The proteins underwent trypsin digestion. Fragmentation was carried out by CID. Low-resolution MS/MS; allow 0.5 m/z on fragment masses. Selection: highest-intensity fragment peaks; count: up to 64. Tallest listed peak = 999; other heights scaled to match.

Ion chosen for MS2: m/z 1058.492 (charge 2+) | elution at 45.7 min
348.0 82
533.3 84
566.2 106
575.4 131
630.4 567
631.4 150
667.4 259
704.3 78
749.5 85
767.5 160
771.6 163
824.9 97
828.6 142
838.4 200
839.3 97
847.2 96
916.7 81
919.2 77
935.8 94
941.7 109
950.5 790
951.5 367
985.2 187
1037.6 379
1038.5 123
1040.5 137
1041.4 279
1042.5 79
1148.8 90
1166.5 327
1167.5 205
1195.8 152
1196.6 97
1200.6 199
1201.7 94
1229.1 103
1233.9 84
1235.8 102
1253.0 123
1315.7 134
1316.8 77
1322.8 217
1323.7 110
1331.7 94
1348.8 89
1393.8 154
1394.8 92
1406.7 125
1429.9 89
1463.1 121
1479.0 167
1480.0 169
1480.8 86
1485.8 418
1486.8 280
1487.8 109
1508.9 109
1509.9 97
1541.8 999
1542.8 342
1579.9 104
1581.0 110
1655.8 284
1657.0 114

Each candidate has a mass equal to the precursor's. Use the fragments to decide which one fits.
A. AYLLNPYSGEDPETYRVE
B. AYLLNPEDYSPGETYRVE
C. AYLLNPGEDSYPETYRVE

B
Matching the b and y ions to the spectrum gives 11 for A, 17 for B and 11 for C.

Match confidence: almost certain
Fragment annotation:
575.4	b5
667.4	y5
771.6	y13++
828.6	y14++
941.7	y16++
950.5	y8
951.5	y8 isotope
985.2	b17++
1037.6	y9
1038.5	y9 isotope
1166.5	b10
1167.5	b10 isotope
1200.6	y10
1201.7	y10 isotope
1315.7	y11
1316.8	y11 isotope
1541.8	y13
1542.8	y13 isotope
1655.8	y14